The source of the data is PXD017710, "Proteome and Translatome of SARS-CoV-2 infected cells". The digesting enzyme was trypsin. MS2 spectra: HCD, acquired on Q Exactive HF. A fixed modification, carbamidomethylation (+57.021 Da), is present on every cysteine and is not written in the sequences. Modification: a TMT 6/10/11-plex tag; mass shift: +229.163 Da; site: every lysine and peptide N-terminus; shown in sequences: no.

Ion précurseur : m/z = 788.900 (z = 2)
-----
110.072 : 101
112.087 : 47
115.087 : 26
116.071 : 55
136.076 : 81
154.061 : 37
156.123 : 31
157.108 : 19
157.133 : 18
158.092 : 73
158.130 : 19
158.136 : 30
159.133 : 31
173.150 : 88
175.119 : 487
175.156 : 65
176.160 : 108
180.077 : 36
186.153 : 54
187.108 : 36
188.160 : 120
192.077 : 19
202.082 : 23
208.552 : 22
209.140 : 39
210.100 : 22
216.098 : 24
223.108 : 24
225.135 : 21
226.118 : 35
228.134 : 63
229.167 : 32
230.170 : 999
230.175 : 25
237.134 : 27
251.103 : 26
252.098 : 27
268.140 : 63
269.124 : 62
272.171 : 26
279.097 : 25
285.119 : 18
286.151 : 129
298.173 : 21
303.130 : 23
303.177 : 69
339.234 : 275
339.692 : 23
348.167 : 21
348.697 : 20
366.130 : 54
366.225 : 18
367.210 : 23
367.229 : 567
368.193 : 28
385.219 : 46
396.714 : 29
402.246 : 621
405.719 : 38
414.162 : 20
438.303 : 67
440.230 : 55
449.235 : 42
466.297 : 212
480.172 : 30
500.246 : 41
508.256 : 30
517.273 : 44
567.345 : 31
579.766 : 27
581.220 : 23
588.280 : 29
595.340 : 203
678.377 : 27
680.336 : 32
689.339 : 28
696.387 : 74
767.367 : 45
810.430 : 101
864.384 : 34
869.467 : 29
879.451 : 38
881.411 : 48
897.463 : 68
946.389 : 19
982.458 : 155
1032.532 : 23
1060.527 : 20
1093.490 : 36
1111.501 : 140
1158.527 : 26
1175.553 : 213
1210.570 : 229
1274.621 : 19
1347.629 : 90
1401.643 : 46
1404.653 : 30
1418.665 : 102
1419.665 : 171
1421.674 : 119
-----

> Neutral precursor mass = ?
Applying (m/z − 1.00728) × 2 yields 1575.785 Da.

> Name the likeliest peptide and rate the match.
1. HVETNSYDVQR (prob. 99%)

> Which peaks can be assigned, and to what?
110.072  H immonium
112.087  R-NH3 immonium
136.076  Y immonium
157.108  y1-H2O
158.092  y1-NH3
175.119  y1
202.082  internal-NS
216.098  internal-TN
223.108  internal-SY-CO
228.134  internal-VQ
230.170  whole tag
251.103  internal-SY
279.097  internal-YD
285.119  internal-TNS-H2O
286.151  y2-NH3
303.130  internal-TNS
303.177  y2
339.234  a1
366.130  internal-SYD
367.229  b1
385.219  y3-NH3
396.714  b5-H2O++
402.246  y3
405.719  b5++
438.303  a2
440.230  b6-H2O++
449.235  b6++
466.297  b2
480.172  internal-NSYD
500.246  y4-NH3
517.273  y4
567.345  a3
579.766  b8-NH3++
588.280  b8++
595.340  b3
678.377  b4-H2O
680.336  y5
696.387  b4
767.367  y6
810.430  b5
864.384  y7-NH3
869.467  a6
879.451  b6-H2O
881.411  y7
897.463  b6
982.458  y8
1032.532  a7
1060.527  b7
1093.490  y9-H2O
1111.501  y9
1158.527  b8-NH3
1175.553  b8
1210.570  y10
1274.621  b9

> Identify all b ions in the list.
b1, b2, b3, b4, b5, b6, b7, b8 and b9.

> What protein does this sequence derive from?
Villin-1 (VIL1, P09327), residues 128 to 138.

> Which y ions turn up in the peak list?
y1, y2, y3, y4, y5, y6, y7, y8, y9 and y10.

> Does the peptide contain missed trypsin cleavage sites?
No.